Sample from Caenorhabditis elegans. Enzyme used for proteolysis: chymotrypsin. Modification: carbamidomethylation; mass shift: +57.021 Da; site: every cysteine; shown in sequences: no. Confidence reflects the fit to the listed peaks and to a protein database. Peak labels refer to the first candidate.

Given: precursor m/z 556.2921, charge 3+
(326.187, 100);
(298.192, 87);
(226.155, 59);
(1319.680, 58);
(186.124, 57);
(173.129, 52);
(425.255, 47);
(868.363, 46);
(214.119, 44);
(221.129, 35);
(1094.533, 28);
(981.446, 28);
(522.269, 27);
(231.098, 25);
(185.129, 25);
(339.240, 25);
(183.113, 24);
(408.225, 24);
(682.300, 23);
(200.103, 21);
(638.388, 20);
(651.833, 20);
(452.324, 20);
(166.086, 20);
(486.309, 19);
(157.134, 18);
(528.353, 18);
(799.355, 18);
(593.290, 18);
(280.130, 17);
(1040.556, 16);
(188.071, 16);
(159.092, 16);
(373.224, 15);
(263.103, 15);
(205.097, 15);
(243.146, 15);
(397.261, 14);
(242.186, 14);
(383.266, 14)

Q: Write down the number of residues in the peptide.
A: 15 residues in total.

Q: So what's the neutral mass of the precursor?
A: 1665.854 Da. Working: subtract the proton mass 1.00728 from the m/z, then multiply by 3.

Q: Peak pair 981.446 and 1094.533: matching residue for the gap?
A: Peak-to-peak difference 113.087; matches leucine or isoleucine (L/I), residue mass 113.084.

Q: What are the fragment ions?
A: 166.086 [y1] | 280.130 [y2] | 408.225 [y3] | 522.269 [y5] | 682.300 [y6] | 868.363 [y8] | 981.446 [y9] | 1094.533 [y10] | 1319.680 [y12] | 263.103 [y2-NH3] | 651.833 [y12-NH3 2+] | 183.113 [b2-H2O] | 173.129 [a2] | 243.146 [internal GGK] | 339.240 [internal PKL] | 373.224 [internal FPK] | 452.324 [internal PKLI] | 486.309 [internal FPKL] | 638.388 [internal PKLIGE]

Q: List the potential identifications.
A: VTFPKLIGECGGKNF (prob. 99%)

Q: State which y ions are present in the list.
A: y1, y2, y3, y5, y6, y8, y9, y10 and y12.

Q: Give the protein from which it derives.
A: Multifunctional fusion protein (alh-6, G5EC31), residues 306 to 320.

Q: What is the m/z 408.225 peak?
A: At m/z 408.225: y3, corresponding to the last 3 residues (KNF), charge 1+.

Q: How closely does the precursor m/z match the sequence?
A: Theoretical m/z 556.2922; mass error -0.2 ppm.